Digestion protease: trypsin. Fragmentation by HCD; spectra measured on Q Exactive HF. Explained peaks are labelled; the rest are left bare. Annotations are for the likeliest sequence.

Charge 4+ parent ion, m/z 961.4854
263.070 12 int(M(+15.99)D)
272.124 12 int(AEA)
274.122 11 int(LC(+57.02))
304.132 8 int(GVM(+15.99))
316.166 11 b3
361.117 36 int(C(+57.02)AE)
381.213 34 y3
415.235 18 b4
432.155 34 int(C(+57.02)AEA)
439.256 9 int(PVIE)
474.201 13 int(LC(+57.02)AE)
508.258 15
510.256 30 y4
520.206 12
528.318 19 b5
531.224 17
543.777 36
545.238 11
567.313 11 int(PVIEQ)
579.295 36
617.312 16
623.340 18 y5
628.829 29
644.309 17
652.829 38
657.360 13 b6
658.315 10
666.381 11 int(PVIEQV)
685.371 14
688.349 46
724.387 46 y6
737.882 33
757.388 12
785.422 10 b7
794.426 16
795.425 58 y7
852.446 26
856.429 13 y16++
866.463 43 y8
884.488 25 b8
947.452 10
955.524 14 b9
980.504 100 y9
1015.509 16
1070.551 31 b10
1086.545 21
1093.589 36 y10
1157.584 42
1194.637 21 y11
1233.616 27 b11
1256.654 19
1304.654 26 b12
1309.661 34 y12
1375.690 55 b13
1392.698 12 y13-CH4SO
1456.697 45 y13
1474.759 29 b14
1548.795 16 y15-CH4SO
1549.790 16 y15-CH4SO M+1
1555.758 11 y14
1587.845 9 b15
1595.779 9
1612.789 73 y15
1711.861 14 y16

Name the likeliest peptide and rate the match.
AFPVIEQVADYAAVLLC(+57.02)AEAVGVM(+15.99)DTLNAATLEYAK, confident, 99%

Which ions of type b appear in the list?
b3, b4, b5, b6, b7, b8, b9, b10, b11, b12, b13, b14 and b15.

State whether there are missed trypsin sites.
Missed sites: 0.

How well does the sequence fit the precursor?
Error -0.9 ppm vs. calculated m/z 961.4862.